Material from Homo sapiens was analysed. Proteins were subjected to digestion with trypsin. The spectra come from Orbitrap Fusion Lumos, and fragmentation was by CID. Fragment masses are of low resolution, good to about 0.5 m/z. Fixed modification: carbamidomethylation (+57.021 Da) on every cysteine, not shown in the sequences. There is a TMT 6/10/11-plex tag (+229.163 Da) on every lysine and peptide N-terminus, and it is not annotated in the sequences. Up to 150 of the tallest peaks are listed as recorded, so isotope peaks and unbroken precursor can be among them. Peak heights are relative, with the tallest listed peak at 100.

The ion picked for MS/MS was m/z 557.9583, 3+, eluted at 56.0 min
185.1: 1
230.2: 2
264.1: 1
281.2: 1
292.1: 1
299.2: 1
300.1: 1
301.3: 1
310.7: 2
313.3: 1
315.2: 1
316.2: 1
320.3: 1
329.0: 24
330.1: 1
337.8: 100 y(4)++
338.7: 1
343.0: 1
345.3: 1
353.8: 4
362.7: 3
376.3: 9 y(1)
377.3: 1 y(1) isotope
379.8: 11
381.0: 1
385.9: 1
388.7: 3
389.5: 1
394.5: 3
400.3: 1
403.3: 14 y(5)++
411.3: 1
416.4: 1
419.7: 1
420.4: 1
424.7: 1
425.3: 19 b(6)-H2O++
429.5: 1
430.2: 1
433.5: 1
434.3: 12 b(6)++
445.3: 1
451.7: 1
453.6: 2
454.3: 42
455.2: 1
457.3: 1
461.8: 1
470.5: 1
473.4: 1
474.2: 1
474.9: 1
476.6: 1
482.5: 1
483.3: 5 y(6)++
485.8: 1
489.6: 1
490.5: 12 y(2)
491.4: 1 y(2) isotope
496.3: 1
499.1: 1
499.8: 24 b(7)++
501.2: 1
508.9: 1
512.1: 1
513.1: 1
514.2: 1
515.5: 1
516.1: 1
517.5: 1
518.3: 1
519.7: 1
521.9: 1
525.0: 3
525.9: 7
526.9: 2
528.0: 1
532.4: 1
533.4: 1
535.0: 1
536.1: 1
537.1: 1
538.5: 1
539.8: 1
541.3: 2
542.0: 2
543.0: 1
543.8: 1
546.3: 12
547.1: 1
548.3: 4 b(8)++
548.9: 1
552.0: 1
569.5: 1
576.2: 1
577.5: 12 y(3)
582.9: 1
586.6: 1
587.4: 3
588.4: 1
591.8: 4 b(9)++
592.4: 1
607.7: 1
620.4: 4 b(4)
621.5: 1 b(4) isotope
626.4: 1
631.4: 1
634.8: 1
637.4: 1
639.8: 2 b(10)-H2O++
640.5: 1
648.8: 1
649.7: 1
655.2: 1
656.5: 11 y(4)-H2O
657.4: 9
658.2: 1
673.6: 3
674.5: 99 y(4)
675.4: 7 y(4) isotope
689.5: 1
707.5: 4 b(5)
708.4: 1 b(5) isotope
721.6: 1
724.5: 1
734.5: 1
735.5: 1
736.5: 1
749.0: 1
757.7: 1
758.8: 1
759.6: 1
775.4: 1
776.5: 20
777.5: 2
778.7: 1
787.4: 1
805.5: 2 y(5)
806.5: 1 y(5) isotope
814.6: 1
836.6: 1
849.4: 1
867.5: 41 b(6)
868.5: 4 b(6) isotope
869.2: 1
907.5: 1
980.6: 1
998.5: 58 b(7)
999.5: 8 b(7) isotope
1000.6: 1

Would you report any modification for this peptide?
No modifications to list.

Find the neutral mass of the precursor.
Neutral mass = 3 × (m/z − 1.00728) = 1670.853 Da.

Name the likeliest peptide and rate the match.
AVGYSCMPSNK
Posterior probability: 0.99
Not ruled out: none

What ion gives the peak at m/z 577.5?
The peak at m/z 577.5 belongs to y(3), i.e. the last 3 residues (SNK), charge 1+.

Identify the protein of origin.
Nucleoporin p54 (NUP54, Q7Z3B4), residues 175 to 185.

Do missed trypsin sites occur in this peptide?
None were missed.